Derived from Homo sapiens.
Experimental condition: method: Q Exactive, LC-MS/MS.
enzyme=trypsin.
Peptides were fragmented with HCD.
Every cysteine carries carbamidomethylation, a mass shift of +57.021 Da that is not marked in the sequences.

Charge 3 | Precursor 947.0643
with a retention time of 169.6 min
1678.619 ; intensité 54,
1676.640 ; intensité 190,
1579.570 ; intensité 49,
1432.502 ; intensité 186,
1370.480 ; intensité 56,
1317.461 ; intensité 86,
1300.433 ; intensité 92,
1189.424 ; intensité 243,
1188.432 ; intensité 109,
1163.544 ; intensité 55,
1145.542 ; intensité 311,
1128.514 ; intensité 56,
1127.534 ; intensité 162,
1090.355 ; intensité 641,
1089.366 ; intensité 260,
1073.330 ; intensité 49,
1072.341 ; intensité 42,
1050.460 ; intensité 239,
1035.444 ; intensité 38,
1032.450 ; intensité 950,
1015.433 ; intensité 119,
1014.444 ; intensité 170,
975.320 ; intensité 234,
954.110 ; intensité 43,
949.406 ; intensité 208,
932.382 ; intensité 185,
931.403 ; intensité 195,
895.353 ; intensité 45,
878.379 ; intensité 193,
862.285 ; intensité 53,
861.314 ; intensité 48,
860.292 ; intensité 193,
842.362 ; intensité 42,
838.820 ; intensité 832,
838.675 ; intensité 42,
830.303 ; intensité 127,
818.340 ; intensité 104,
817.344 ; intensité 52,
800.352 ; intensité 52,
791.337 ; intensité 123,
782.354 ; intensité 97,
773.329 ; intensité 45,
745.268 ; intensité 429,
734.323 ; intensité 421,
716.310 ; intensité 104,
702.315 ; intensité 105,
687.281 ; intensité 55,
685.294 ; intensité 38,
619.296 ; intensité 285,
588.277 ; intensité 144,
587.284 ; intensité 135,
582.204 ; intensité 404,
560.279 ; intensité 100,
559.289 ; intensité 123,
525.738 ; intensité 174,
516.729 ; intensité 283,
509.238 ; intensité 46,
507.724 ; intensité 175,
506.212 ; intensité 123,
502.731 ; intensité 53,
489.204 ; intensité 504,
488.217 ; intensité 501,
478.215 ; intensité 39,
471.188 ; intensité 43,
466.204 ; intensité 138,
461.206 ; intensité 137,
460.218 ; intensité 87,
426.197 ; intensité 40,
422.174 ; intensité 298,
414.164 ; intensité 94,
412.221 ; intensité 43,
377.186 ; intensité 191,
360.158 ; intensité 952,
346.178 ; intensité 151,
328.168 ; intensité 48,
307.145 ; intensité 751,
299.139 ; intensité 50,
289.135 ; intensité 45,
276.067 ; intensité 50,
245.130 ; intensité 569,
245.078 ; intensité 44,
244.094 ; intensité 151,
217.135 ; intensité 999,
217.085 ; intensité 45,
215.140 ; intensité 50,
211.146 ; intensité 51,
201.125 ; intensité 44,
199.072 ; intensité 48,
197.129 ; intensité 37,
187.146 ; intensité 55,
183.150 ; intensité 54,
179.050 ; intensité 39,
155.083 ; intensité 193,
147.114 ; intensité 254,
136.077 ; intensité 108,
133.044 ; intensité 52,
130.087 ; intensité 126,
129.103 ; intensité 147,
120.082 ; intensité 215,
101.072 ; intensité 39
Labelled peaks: 101.072 (imm. Q) | 120.082 (imm. F) | 129.103 (y1-18) | 130.087 (y1-17) | 133.044 (imm. C(cam)) | 136.077 (imm. Y) | 147.114 (y1) | 183.150 (int(IP-28)) | 187.146 (int(TI-28)) | 197.129 (int(TI-18)) | 211.146 (int(IP)) | 215.140 (int(TI)) | 217.135 (a2) | 244.094 (int(DQ)) | 245.130 (b2) | 276.067 (int(CD)) | 289.135 (y2-18) | 307.145 (y2) | 328.168 (b3-18) | 346.178 (b3) | 360.158 (int(PFD)) | 422.174 (y3) | 478.215 (a4) | 488.217 (int(PFDQ)) | 506.212 (b4) | 582.204 (y4) | 587.284 (int(PFDQV)) | 619.296 (b5) | 702.315 (int(PFDQVN[+0.9840])) | 716.310 (b6-18) | 734.323 (b6) | 745.268 (y5) | 773.329 (b7-18) | 791.337 (b7) | 830.303 (y13-17(2+)) | 838.820 (y13(2+)) | 860.292 (y6) | 878.379 (b8) | 895.353 (y14(2+)) | 931.403 (b9-18) | 949.406 (b9) | 975.320 (y7) | 1032.450 (b10-18) | 1050.460 (b10) | 1072.341 (y8-18) | 1073.330 (y8-17) | 1090.355 (y8) | 1145.542 (b11-18) | 1163.544 (b11) | 1189.424 (y9) | 1300.433 (y10-17) | 1317.461 (y10) | 1432.502 (y11) | 1579.570 (y12) | 1676.640 (y13)
Proposed sequence: PFTCLDGSATIPFDQVN[+0.9840]DDYCDCK
How sure: strong
Modifications: deamidation on N17
Monoisotopic mass: 2838.1459 Da
Cleavages seen: 22 of 23
From protein: Glucosidase 2 subunit beta (PRKCSH, P14314)
Taxon: Homo sapiens
Order not fixed by the main ion series: P1-F2